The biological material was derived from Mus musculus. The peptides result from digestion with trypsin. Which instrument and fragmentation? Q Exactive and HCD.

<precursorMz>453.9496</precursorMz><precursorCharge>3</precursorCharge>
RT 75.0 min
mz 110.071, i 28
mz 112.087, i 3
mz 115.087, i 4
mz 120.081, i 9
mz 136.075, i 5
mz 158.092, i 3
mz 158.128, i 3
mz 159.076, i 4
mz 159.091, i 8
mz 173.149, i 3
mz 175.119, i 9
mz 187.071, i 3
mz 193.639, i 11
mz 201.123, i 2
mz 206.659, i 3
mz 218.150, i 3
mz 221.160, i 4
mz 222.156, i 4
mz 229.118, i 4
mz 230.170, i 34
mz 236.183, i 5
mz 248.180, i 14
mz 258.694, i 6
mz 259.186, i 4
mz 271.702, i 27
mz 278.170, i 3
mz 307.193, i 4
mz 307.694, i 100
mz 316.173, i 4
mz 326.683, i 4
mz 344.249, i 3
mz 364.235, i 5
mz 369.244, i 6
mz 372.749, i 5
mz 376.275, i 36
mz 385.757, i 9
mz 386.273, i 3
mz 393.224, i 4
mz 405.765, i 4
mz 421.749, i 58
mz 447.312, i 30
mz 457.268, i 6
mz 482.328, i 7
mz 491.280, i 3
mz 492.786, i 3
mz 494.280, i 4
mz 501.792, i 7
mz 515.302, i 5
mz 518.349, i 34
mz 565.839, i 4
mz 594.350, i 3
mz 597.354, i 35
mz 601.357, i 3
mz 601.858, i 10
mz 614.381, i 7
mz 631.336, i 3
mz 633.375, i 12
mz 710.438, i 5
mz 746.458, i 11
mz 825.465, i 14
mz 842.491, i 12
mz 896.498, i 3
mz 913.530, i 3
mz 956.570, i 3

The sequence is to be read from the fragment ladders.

The precursor is at m/z 453.9496, its charge is 3+, and its neutral mass is 1358.827 Da.

In the y series, reading runs from the C-terminus and begins at water plus a proton (19.018):
y1 376.275: +357.257 = K(+229.16)
y2 447.312: +71.037 = A
y3 518.349: +71.037 = A
y4 633.375: +115.026 = D
y5 746.458: +113.083 = L/I
Difference between MH+ and the last y ion: 613.38 = a stretch of undetermined residues

b ions: N-terminus first, starting mass one proton (1.007):
b1 386.273: +385.266 = R with the terminal +229.16
b3 614.381: +228.108 = a gap consistent with D + L/I, or E + V, or M + P
b5 842.491: +228.110 = a gap consistent with D + L/I, or E + V, or M + P
b6 913.530: +71.039 = A
How far from the last b ion to MH+ minus water? 428.29 = a gap consistent with A + K(+229.16)

So far the sequence reads [TMT6plex]-R<gap 228.108>LDAAK[TMT6plex], with masses in place of the unread parts. I and L are not distinguished.

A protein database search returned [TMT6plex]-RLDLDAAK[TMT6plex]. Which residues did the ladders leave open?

- LD: calculated 228.111, observed 228.108
Its calculated mass is 1358.829 Da, and the precursor gives 1358.827.

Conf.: high
Annotated peaks:
- y1, 376.275
- y2, 447.312
- y3, 518.349
- y4, 633.375
- y5, 746.458
- b1, 386.273
- b1^2, 193.639
- b3, 614.381
- b3^2, 307.694
- b4^2, 364.235
- b5, 842.491
- b5^2, 421.749
- b6, 913.530
- b6^2, 457.268
- b7^2, 492.786
- b2-17, 482.328
- b3-17, 597.354
- b4-17, 710.438
- b5-17, 825.465
- b6-17, 896.498
- int. DA-28, 159.076
- int. DA, 187.071
- int. LD-28, 201.123
- int. LD, 229.118
- imm R-17, 112.087
- intact tag, 230.170